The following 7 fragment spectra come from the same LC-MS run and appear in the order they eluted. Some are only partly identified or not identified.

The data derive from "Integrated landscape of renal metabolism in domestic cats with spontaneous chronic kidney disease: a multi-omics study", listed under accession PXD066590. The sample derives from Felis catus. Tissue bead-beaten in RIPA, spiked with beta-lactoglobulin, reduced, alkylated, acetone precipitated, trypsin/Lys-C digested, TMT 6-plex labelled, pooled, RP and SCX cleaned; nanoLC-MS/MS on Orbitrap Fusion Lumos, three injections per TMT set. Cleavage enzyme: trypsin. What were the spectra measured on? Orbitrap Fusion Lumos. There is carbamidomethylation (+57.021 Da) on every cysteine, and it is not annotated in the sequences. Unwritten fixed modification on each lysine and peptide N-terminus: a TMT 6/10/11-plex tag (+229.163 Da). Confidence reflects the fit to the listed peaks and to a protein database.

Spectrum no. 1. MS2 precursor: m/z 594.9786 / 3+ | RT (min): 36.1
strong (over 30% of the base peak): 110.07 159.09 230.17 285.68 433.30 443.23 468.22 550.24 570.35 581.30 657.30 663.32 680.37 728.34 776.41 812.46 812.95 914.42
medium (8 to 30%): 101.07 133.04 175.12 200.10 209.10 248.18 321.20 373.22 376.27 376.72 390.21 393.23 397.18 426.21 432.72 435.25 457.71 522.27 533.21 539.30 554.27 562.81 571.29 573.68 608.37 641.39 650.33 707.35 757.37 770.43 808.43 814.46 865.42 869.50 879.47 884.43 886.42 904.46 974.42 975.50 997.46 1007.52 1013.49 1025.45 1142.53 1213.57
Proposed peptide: ASN[-17.0265]GDAWVEAHGK
Chance of being right: 0.70
Precursor neutral mass: 1781.914 Da
Ion assignments:
728.34 b6
159.09 imm W
433.30 y2
914.42 b7
657.30 b5
570.35 y3
285.68 y3²⁺
230.17 intact tag
110.07 imm H
770.43 y5
1142.53 b9
641.39 y4
376.27 y1
886.42 a7
1013.49 b8
1213.57 b10
321.20 y4²⁺
869.50 y6
376.72 y5-H2O²⁺
435.25 y6²⁺
209.10 int(AH)

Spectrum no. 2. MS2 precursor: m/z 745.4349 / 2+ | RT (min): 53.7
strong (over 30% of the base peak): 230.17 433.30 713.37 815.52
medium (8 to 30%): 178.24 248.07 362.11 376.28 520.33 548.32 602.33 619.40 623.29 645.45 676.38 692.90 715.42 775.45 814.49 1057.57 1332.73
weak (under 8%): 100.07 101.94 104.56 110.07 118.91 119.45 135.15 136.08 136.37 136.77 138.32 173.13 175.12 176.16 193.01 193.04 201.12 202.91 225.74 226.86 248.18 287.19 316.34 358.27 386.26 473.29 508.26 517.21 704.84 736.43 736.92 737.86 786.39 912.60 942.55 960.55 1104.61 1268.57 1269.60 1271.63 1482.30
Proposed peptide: GVSEIVQN[+0.9840]GK
Chance of being right: 0.99
Modified residues: deamidation on N8
Elemental formula: C59[13C]8H114N14[15N]2O21
Error: -0.1 ppm
Share of listed intensity explained: 41%
Source protein: Fatty acid-binding protein, liver (FABP1, A0ABI7W134)
Location: 47-56
Precursor neutral mass: 1488.855 Da
Residues whose order the peaks leave open: none
Ion assignments:
433.30 y2
230.17 intact tag
1057.57 b8
376.28 y1
602.33 b4
715.42 b5
814.49 b6
548.32 y3
676.38 y4
775.45 y5
942.55 b7
736.43 precursor-H2O²⁺
287.19 b1
736.92 precursor-NH3²⁺
1104.61 y8
386.26 b2
358.27 a2
473.29 b3

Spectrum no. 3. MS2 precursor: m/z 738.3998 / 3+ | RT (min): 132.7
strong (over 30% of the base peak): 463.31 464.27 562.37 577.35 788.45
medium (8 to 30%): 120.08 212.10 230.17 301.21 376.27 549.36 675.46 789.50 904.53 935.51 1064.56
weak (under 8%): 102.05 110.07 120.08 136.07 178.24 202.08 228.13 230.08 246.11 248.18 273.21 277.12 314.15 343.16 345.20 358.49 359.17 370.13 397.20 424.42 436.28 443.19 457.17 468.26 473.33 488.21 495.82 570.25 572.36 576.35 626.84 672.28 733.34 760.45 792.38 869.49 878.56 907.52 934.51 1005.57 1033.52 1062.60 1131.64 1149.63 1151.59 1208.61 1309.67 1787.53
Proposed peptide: AYIPNFESGTN[+0.9840]NLVSK
Chance of being right: 0.95
Modified residues: deamidation on N11
Elemental formula: C94[13C]8H159N21[15N]2O31
Error: -0.3 ppm
Share of listed intensity explained: 87%
Source protein: EGF-like domain-containing protein (LRP2, A0ABI8A380)
Location: 4116-4131
Precursor neutral mass: 2212.178 Da
Residues whose order the peaks leave open: P4-N5
Ion assignments:
577.35 b3
463.31 y2
788.45 b5
562.37 y3
464.27 b2
120.08 imm F
675.46 y4
1064.56 b7
376.27 y1
230.17 intact tag
549.36 a3
904.53 y6
935.51 b6
301.21 b1
212.10 int(PN)
789.50 y5
230.08 int(N[+0.9840]N)
1149.63 y9
359.17 int(PNF)
1062.60 y8
1151.59 b8
907.52 a6
1208.61 b9
343.16 int(N[+0.9840]NL)
1005.57 y7
488.21 int(PNFE)
760.45 a5
136.07 imm Y
436.28 a2
277.12 int(FE)
273.21 a1
102.05 imm E
246.11 int(SGT)
1309.67 b10
202.08 int(N[+0.9840]N-CO)
228.13 int(NL)

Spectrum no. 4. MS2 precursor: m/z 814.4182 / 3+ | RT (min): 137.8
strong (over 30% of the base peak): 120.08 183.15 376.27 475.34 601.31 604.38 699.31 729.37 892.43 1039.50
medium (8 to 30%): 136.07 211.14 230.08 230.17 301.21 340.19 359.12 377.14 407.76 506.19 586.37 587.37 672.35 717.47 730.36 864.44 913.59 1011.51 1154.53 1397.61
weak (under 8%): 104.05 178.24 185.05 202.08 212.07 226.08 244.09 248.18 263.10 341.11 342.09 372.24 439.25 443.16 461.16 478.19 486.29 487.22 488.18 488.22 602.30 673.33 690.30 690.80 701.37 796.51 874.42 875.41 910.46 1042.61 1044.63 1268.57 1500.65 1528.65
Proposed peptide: AANDAGYFN[+0.9840]NEMVPIEVK
Chance of being right: 0.95
Modified residues: deamidation on N9
Elemental formula: C103[13C]8H171N23[15N]2O34S
Error: -0.9 ppm
Share of listed intensity explained: 84%
Source protein: Acetyl-CoA acyltransferase 2 (ACAA2, A0ABI7Y556)
Location: 192-209
Precursor neutral mass: 2440.233 Da
Residues whose order the peaks leave open: none
Ion assignments:
892.43 b7
729.37 b6
604.38 y3
376.27 y1
601.31 b4
475.34 y2
1039.50 b8
120.08 imm F
183.15 int(PI-CO)
864.44 a7
230.17 intact tag
672.35 b5
136.07 imm Y
717.47 y4
359.12 int(N[+0.9840]NE)
1154.53 b9
340.19 int(PIE)
1397.61 b11
230.08 int(ND)
913.59 y6
377.14 int(FN[+0.9840]N)
407.76 y5²⁺
211.14 int(PI)
586.37 y3-H2O
506.19 int(FN[+0.9840]NE)
1011.51 a8
301.21 b1
1528.65 b12
1268.57 b10
372.24 b2
1044.63 y7
486.29 b3
244.09 int(NE)
104.05 imm M
796.51 y5-H2O
341.11 int(N[+0.9840]NE-H2O)
202.08 int(ND-CO)
439.25 int(VPIE)
226.08 int(NE-H2O)
875.41 b7-NH3
263.10 int(FN[+0.9840])
1500.65 a12
874.42 b7-H2O

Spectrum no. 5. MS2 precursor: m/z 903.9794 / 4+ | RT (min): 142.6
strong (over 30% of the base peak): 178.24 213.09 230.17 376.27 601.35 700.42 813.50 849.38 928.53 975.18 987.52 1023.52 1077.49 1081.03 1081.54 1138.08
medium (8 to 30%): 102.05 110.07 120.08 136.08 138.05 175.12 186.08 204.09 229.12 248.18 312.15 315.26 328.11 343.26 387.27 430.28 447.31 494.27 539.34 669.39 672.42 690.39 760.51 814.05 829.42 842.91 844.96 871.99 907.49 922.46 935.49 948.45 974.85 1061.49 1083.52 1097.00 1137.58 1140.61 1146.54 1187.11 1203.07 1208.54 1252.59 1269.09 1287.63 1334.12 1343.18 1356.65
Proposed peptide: SLGNVIDPDVVIN[+0.9840]GGQDQSKEPPYGADVLR via the M+1 peak
Chance of being right: 0.90
Modified residues: deamidation on N13
Elemental formula: C152[13C]8H257N39[15N]2O53
Share of listed intensity explained: 51%
Source protein: isoleucine--tRNA ligase (IARS2, A0ABI7W322)
Location: 695-724
Precursor neutral mass: 3611.888 Da (M+1 peak)
Residues whose order the peaks leave open: S1-L2, G3-N4, P8-D9, G14-D17, Q18-E21, P22-D27, V28-L29
Ion assignments:
928.53 b7
1081.54 y18²⁺ 13C
700.42 b5
601.35 b4
1138.08 y19²⁺ 13C
987.52 y9
230.17 intact tag
813.50 b6
1023.52 y17²⁺
1081.03 y18²⁺
1140.61 b9
175.12 y1
1137.58 y19²⁺
312.15 int(PDV)
387.27 y3
136.08 imm Y
328.11 int(DPD)
672.42 a5
844.96 y13²⁺
1187.11 y20²⁺
102.05 imm E
430.28 b2
494.27 y9²⁺

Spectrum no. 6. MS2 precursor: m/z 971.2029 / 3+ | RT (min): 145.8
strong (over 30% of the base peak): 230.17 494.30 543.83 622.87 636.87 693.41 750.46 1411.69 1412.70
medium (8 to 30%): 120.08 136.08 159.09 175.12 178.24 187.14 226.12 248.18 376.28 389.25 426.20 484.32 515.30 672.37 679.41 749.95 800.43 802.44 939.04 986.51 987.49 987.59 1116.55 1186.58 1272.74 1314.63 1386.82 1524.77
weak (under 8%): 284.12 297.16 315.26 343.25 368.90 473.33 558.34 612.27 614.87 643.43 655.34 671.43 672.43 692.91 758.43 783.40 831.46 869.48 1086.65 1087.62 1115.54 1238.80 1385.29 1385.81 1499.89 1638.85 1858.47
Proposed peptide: LGDKDVWILPQAEWQPGETLR via the M+2 peak
Chance of being right: 0.99
Modified residues: only the fixed ones
Elemental formula: C128[13C]8H211N31[15N]2O37
Share of listed intensity explained: 74%
Source protein: Large ribosomal subunit protein mL46 (MRPL46, A0ABI7XL13)
Location: 166-186
Precursor neutral mass: 2910.587 Da (M+2 peak)
Residues whose order the peaks leave open: G2-D3, K4-D5, P16-E18, T19-L20
Ion assignments:
636.87 b7²⁺
494.30 b5²⁺
1412.70 y12 13C
693.41 b8²⁺
1411.69 y12
750.46 b9²⁺ 13C
543.83 b6²⁺
230.17 intact tag
749.95 b9²⁺
672.37 y6
226.12 int(PQ)
515.30 b3
1186.58 y10
987.59 b5
1272.74 b7
1524.77 y13
175.12 y1
800.43 y7
986.51 y8
389.25 y3
159.09 imm W
1386.82 b8 13C
1116.55 y9 13C
426.20 int(PQAE)
1314.63 y11
1385.81 b8
297.16 int(PQA)
1115.54 y9
655.34 y6-NH3
1086.65 b6
315.26 a1
343.25 b1
783.40 y7-NH3
612.27 int(PQAEW)
284.12 int(PGE)

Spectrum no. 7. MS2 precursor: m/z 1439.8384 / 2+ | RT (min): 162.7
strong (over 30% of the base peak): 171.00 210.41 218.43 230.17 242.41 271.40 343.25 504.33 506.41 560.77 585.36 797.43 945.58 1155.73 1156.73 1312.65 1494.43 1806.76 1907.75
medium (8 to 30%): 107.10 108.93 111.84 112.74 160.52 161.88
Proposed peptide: LQNPDLDSEALLALPLTQLVQK via the M+1 peak
Chance of being right: 0.90
Modified residues: only the fixed ones
Elemental formula: C124[13C]8H223N29[15N]2O39
Share of listed intensity explained: 51%
Source protein: fatty acid amide hydrolase (FAAH, A0ABI8A8D0)
Location: 149-170
Precursor neutral mass: 2877.662 Da (M+1 peak)
Residues whose order the peaks leave open: Q2-N3, P4-D5, L6-A10, L11-L14, P15-L16, T17-V20, Q21-K22
Ion assignments:
230.17 intact tag
1156.73 y8 13C
585.36 b3
1312.65 b10
504.33 y2
797.43 b5
1155.73 y8
343.25 b1
945.58 y6